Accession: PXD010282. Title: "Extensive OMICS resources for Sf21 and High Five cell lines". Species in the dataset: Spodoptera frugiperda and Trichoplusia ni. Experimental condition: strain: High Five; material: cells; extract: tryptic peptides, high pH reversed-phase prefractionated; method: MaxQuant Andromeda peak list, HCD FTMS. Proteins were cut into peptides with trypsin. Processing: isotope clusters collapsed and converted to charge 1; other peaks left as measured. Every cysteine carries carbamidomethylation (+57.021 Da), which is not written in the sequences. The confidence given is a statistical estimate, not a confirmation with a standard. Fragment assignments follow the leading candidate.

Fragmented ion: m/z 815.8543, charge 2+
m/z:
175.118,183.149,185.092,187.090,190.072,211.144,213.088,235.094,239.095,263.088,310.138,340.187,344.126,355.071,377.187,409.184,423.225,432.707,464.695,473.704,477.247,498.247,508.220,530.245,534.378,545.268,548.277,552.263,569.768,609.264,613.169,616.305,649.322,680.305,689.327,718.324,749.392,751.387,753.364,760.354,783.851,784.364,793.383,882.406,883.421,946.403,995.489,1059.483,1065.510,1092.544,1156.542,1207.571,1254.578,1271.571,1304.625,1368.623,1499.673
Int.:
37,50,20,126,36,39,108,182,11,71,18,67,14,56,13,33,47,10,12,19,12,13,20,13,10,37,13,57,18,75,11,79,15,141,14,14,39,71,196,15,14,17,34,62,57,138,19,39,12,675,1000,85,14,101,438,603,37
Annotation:
ion	m/z
y10	1156.542
y10-64	1092.544
y12	1368.623
y12-64	1304.625
y7-64	753.364
a2	235.094
y6	680.305
y8	946.403
int. PD	213.088
y11	1271.571
y11-64	1207.571
y6-64	616.305
y5	609.264
b2	263.088
int. PLE	340.187
y8-64	882.406
int. PDPLE	552.263
int. PL-28	183.149
int. PDPL	423.225
int. PL	211.144
y9	1059.483
y5-64	545.268
y1	175.118
y13	1499.673
y7^2	409.184
int. PD-28	185.092
y4	508.220
y8^2	473.704
y9-64	995.489
int. PDP	310.138
y10-18^2	569.768
int. PDPLEH	689.327
precursor-64^2	783.851
int. MPD	344.126
y9-64^2	498.247
y9^2	530.245
y7-64^2	377.187
int. PLEH	477.247
y8-18^2	464.695
Peptide candidates:
1. MMPDPLEHATGM[+15.9949]ER (confidence 0.99)
Modified residues: oxidation on M12 | Chemical formula: C66H107N19O23S3 | Precursor mass error: -0.5 ppm | Bond coverage: 11 of 13 | Neutral mass: 1629.694 Da